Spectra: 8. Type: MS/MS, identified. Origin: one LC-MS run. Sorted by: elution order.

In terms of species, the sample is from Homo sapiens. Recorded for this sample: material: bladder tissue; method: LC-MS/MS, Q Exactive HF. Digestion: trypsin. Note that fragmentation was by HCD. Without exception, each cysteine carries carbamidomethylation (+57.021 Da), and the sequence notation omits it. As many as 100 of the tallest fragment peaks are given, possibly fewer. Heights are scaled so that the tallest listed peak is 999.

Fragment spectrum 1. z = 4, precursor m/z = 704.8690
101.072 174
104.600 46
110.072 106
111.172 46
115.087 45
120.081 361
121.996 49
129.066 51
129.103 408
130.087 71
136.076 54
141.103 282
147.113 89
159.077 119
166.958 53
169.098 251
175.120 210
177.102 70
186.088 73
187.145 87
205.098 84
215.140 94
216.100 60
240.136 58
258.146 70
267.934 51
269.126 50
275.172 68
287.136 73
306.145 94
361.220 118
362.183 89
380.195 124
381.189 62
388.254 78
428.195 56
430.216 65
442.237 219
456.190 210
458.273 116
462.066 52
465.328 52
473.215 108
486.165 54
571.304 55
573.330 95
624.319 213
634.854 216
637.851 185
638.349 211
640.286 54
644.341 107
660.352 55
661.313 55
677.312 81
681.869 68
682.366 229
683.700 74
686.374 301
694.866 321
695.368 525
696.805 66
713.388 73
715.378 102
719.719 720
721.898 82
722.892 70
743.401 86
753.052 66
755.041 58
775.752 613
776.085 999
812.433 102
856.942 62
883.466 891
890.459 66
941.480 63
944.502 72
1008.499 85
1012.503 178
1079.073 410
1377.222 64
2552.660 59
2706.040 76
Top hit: FGTGQPAPTAPRPPGDKKEPAAAPDSVR isolated at M+1 (probable)
Bonds covered: 13 of 27
Annotated peaks: imm(Q) = 101.072; imm(F) = 120.081; y1 = 175.120; a2 = 177.102; b2 = 205.098; int. GTG = 216.100; int. PAA = 240.136; int. TGQ-H2O = 269.126; int. TGQ = 287.136; b3 = 306.145; y3 = 361.220; y9(2+) = 442.237; b5-H2O = 473.215; y12(2+) = 634.854; y6 = 644.341; y7 = 715.378; y21(3+) = 719.719; y22(3+) = 743.401; y23(3+) = 775.752; y23(3+) iso1 = 776.085; y9 = 883.466; y18(2+) = 944.502; y10 = 1012.503; y21(2+) = 1079.073

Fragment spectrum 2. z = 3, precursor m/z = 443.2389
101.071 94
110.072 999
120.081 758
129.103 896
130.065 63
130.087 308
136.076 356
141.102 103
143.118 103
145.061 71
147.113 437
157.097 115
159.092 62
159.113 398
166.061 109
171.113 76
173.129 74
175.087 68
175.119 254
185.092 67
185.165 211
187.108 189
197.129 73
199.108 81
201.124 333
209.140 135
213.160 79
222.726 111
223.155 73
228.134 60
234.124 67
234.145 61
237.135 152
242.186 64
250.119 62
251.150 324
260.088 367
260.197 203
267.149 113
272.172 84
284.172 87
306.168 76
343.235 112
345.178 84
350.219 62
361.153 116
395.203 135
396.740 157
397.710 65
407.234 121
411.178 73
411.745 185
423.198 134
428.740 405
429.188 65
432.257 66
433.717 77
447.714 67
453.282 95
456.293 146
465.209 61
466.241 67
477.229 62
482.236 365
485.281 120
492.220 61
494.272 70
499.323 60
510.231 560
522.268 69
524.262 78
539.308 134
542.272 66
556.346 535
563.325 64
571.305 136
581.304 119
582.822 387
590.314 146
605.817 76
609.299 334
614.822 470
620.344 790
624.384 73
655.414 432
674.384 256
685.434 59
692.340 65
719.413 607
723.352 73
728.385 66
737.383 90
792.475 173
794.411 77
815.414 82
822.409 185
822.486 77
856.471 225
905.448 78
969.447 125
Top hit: VSGDLHVGGVM[Oxidation]LK (secure)
Bonds covered: 11 of 12
Annotated peaks: imm(H) = 110.072; y1-H2O = 129.103; y1-NH3 = 130.087; y1 = 147.113; a2 = 159.113; b2 = 187.108; y2-H2O = 242.186; int. SGD = 260.088; y2 = 260.197; y3-CH4SO = 343.235; int. LHV = 350.219; int. GGVM[Oxidation] = 361.153; y8-CH4SO(2+) = 396.740; y3 = 407.234; int. GDLH = 423.198; y8(2+) = 428.740; y9-CH4SO(2+) = 453.282; y9(2+) = 485.281; y5-CH4SO = 499.323; y11-CH4SO(2+) = 539.308; y6-CH4SO = 556.346; y5 = 563.325; y11(2+) = 571.305; a6 = 581.304; y12-CH4SO(2+) = 582.822; y12-H2O(2+) = 605.817; b6 = 609.299; y12(2+) = 614.822; y6 = 620.344; y7-CH4SO = 655.414; y7 = 719.413; y8-CH4SO = 792.475; a9 = 794.411; b9 = 822.409; y8 = 856.471

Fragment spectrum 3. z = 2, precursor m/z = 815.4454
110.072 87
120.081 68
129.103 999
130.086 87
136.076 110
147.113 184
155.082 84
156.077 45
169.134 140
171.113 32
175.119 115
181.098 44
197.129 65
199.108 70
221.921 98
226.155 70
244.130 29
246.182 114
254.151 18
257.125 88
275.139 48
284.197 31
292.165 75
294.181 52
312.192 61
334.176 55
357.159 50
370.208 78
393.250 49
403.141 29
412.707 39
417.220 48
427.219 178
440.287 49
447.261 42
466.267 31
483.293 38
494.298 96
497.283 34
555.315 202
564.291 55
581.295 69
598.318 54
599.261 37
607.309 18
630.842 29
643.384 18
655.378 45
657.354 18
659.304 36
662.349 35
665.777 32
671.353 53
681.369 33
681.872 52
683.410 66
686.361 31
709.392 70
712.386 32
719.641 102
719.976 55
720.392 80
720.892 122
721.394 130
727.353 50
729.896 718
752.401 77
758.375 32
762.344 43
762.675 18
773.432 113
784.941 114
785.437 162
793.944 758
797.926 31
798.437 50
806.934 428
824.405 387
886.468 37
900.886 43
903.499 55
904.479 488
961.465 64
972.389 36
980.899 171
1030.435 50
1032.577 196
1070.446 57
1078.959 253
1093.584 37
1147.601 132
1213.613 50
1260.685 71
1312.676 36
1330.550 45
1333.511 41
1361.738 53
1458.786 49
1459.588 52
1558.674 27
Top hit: [Carbamyl]-KPTLDKPSPETFVK (secure)
Bonds covered: 11 of 13
Annotated peaks: imm(F) = 120.081; y1-H2O = 129.103; y1-NH3 = 130.086; y1 = 147.113; y2 = 246.182; int. PTL-H2O = 294.181; int. PTL = 312.192; b3 = 370.208; y3 = 393.250; int. PTLD = 427.219; b4-NH3 = 466.267; b4 = 483.293; y4 = 494.298; int. PTLDK = 555.315; b5-NH3 = 581.295; b5 = 598.318; y11(2+) = 630.842; int. PSPETF = 659.304; y12(2+) = 681.369; y12(2+) iso1 = 681.872; b6-NH3 = 709.392; y6 = 720.392; y13-H2O(2+) = 720.892; y13-H2O(2+) iso1 = 721.394; y13(2+) = 729.896; prec-NH3(2+) = 806.934; y8-H2O = 886.468; y8 = 904.479; y9 = 1032.577; y10 = 1147.601; y11 = 1260.685; y12 = 1361.738; y13 = 1458.786

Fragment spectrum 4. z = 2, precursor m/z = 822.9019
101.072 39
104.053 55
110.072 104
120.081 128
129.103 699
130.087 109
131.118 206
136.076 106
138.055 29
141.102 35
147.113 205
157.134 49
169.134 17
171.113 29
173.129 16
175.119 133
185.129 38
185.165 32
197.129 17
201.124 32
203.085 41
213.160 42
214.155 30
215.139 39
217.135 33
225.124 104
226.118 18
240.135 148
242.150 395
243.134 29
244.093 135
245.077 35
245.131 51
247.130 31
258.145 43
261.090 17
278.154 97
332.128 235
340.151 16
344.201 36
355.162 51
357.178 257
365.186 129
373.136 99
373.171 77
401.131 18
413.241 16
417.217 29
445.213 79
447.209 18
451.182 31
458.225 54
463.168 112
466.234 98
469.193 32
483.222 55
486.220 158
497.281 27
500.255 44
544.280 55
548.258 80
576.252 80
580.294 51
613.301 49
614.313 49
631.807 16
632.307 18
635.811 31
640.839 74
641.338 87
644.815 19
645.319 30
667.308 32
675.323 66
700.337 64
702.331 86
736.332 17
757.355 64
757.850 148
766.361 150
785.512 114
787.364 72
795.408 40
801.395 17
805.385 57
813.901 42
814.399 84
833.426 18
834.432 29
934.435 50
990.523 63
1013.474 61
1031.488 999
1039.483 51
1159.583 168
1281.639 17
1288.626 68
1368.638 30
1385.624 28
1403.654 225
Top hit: IQDEKPFSSFTSMK (secure)
Bonds covered: 13 of 13
Annotated peaks: imm(Q) = 101.072; imm(M) = 104.053; imm(F) = 120.081; y1-H2O = 129.103; y1-NH3 = 130.087; y1 = 147.113; a2 = 214.155; int. PF-CO = 217.135; b2-NH3 = 225.124; int. EK-H2O = 240.135; b2 = 242.150; int. QD = 244.093; int. DE = 245.077; int. PF = 245.131; int. EK = 258.145; y2 = 278.154; b3-NH3 = 340.151; int. DEK-H2O = 355.162; b3 = 357.178; y3 = 365.186; int. QDE = 373.136; int. DEK = 373.171; a4 = 458.225; y4 = 466.234; b4-NH3 = 469.193; b4 = 486.220; y10(2+) = 580.294; y5 = 613.301; b5 = 614.313; b11-H2O(2+) = 631.807; b11-H2O(2+) iso1 = 632.307; y11-H2O(2+) = 635.811; y11(2+) = 644.815; int. PFSSFT = 667.308; b12-H2O(2+) = 675.323; y6 = 700.337; y12(2+) = 702.331; y13-H2O(2+) = 757.355; y13-NH3(2+) = 757.850; y13(2+) = 766.361; y7 = 787.364; prec-H2O(2+) = 813.901; y8 = 934.435; y9-H2O = 1013.474; y9 = 1031.488; y10 = 1159.583; y11 = 1288.626; y12 = 1403.654

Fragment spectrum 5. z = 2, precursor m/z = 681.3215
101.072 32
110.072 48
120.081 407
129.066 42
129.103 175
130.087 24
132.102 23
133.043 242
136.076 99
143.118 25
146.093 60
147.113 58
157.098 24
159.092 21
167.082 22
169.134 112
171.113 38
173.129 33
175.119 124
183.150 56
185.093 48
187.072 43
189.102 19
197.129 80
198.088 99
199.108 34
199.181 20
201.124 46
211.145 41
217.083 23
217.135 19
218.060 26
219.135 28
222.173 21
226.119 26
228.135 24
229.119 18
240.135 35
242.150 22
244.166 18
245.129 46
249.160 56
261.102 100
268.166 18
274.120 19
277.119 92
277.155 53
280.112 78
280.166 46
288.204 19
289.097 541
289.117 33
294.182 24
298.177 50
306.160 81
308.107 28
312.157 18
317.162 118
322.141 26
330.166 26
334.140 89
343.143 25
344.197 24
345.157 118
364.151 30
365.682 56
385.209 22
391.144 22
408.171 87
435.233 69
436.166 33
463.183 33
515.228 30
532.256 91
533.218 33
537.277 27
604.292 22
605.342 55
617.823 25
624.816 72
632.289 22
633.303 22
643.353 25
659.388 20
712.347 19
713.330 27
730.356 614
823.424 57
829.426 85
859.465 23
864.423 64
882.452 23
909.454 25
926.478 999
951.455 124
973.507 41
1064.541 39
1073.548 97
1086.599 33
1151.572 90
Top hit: AGCFPVPTPEMR (secure)
Bonds covered: 9 of 11
Annotated peaks: a2 = 101.072; imm(F) = 120.081; b2 = 129.066; imm(C(cam)) = 133.043; int. PV-CO = 169.134; int. PT-CO = 171.113; y1 = 175.119; int. PV = 197.129; int. PT = 199.108; int. FP-CO = 217.135; int. GC = 218.060; int. FP = 245.129; a3 = 261.102; int. CF-CO = 280.112; b3 = 289.097; int. PVP = 294.182; y2 = 306.160; int. CF = 308.107; int. FPV = 344.197; y6(2+) = 365.682; a4 = 408.171; b4 = 436.166; y4-NH3 = 515.228; y4 = 532.256; b5 = 533.218; y9(2+) = 537.277; a6 = 604.292; b6 = 632.289; y5 = 633.303; y6-H2O = 712.347; y6-NH3 = 713.330; y6 = 730.356; y7 = 829.426; y8-NH3 = 909.454; y8 = 926.478; y9 = 1073.548
Likely also present: LPSLSGSDGIPYR [z=2] - b2 = 211.145; b3 = 298.177; y3 = 435.233; y5 = 605.342; y8 = 864.423; y9 = 951.455; y10 = 1064.541; y11 = 1151.572

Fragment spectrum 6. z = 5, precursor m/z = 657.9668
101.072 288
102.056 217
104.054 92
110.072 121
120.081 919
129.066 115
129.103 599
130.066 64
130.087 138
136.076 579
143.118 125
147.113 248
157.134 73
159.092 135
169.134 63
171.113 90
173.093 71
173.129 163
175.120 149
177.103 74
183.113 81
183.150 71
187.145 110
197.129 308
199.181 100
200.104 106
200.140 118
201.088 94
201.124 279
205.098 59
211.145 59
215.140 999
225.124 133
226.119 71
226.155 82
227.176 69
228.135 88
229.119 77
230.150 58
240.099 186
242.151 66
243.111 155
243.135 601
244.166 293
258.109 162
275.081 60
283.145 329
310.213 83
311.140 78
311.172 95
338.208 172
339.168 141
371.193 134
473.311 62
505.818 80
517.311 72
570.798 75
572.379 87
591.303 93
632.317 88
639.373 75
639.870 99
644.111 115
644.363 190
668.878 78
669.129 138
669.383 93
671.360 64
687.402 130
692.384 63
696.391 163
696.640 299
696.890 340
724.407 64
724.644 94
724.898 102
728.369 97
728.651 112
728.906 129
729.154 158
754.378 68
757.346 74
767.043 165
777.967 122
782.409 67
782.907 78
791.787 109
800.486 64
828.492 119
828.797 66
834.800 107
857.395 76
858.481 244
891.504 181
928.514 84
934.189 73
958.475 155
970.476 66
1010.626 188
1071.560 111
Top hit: ELLEQVAEFEKAEITSSNKKPILDVTKPK isolated at M+1 (probable)
Bonds covered: 15 of 28
Annotated peaks: imm(Q) = 101.072; a1 = 102.056; imm(F) = 120.081; y1-H2O = 129.103; y1-NH3 = 130.087; y1 = 147.113; a2 = 215.140; b2-H2O = 225.124; y2-H2O = 226.155; b2 = 243.135; y2 = 244.166; b3-H2O = 338.208; int. LEQ = 371.193; y4 = 473.311; y9(2+) = 505.818; y5 = 572.379; int. PILDVT = 639.373; y6 = 687.402; y14(2+) = 777.967; y21(3+) = 791.787; y7 = 800.486; y15(2+) = 828.492; y22(3+) = 834.800; y23(3+) = 858.481; y24(3+) = 891.504; y25(3+) = 934.189; y9 = 1010.626

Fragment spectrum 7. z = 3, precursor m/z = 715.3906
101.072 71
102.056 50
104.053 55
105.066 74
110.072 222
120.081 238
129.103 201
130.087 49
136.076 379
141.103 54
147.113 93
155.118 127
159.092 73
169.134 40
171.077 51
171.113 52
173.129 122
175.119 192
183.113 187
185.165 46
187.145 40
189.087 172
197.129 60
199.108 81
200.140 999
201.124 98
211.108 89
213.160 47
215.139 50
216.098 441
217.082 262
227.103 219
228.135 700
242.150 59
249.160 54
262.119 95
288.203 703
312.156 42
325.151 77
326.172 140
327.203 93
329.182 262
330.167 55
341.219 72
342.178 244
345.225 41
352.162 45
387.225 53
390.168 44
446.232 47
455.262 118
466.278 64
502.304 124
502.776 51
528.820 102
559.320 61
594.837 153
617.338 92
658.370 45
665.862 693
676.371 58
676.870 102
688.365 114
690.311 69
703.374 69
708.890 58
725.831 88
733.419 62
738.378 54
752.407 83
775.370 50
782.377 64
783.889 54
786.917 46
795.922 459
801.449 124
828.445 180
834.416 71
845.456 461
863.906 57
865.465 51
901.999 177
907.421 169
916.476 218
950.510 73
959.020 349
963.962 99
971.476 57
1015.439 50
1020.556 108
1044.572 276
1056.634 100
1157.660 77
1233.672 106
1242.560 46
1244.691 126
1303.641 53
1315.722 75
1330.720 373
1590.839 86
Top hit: NLNLVSSTASIKDLADVDLR (secure)
Bonds covered: 16 of 19
Annotated peaks: int. ST-H2O = 171.077; int. SI-CO = 173.129; y1 = 175.119; int. SI-H2O = 183.113; int. LV-CO = 185.165; int. ST = 189.087; a2 = 200.140; int. SI = 201.124; b2-NH3 = 211.108; int. LV = 213.160; b2 = 228.135; y2 = 288.203; b3-NH3 = 325.151; int. NLV = 327.203; int. LNL = 341.219; b3 = 342.178; int. LVSS = 387.225; b4 = 455.262; y4 = 502.304; y12(2+) = 658.370; y6 = 688.365; y13(2+) = 708.890; y14(2+) = 752.407; y15-H2O(2+) = 786.917; y15(2+) = 795.922; y7 = 801.449; y16(2+) = 845.456; y17(2+) = 901.999; y8 = 916.476; y18-NH3(2+) = 950.510; y18(2+) = 959.020; y9 = 1044.572; y10 = 1157.660; y11 = 1244.691; y12 = 1315.722; y15 = 1590.839

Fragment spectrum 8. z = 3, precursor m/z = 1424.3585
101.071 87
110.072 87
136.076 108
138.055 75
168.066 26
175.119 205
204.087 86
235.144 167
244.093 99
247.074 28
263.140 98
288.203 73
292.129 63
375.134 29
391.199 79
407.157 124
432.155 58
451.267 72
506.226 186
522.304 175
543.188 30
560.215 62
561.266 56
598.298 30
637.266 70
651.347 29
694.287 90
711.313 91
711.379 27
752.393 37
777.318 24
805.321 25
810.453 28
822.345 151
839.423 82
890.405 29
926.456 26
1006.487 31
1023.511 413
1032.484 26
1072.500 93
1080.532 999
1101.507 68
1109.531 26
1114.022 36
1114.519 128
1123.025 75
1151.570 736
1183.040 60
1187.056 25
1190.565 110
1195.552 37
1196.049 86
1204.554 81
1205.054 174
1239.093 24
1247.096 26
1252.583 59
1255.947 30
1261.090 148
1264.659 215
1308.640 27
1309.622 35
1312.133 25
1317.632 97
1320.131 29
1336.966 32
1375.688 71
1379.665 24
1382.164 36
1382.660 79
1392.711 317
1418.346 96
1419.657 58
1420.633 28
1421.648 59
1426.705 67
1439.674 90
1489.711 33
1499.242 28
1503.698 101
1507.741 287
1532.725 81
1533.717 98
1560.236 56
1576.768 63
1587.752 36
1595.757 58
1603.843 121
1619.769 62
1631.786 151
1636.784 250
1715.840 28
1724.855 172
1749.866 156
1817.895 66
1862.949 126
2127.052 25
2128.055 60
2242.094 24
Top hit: VYQDMGQPLSHYLVSSSHNTYLLEDQLAGPSSTEAYIR isolated at M+1 (probable)
Bonds covered: 28 of 37
Annotated peaks: imm(Q) = 101.071; imm(H) = 110.072; imm(Y) = 136.076; y1 = 175.119; a2 = 235.144; int. QD = 244.093; int. DM = 247.074; b2 = 263.140; y2 = 288.203; int. YQ = 292.129; int. QDM = 375.134; b3 = 391.199; int. YQD = 407.157; int. QDMG = 432.155; y3 = 451.267; b4 = 506.226; y4 = 522.304; int. PLSHY = 598.298; b5 = 637.266; y5 = 651.347; b6 = 694.287; int. PLSHYL = 711.379; y6 = 752.393; b7-NH3 = 805.321; b7 = 822.345; y7 = 839.423; y8 = 926.456; y9-NH3 = 1006.487; y9 = 1023.511; b9 = 1032.484; b19(2+) = 1072.500; y10 = 1080.532; b10-H2O = 1101.507; b20-H2O(2+) = 1114.022; b20-NH3(2+) = 1114.519; b20(2+) = 1123.025; y11 = 1151.570; b21-H2O(2+) = 1195.552; b21-NH3(2+) = 1196.049; b21(2+) = 1204.554; b21(2+) iso1 = 1205.054; b22-NH3(2+) = 1252.583; b22(2+) = 1261.090; y12 = 1264.659; b23-H2O(2+) = 1308.640; b23(2+) = 1317.632; y24(2+) = 1320.131; y13-NH3 = 1375.688; b24(2+) = 1382.164; b24(2+) iso1 = 1382.660; y13 = 1392.711; prec-NH3(3+) = 1418.346; b25(2+) = 1439.674; y27-NH3(2+) = 1499.242; b26(2+) = 1503.698; y14 = 1507.741; b13 = 1532.725; b13 iso1 = 1533.717; b27(2+) = 1560.236; b28(2+) = 1595.757; b14 = 1631.786; y15 = 1636.784; y31-H2O(2+) = 1715.840; y31(2+) = 1724.855; y16 = 1749.866; y17 = 1862.949; y19 = 2127.052; y19 iso1 = 2128.055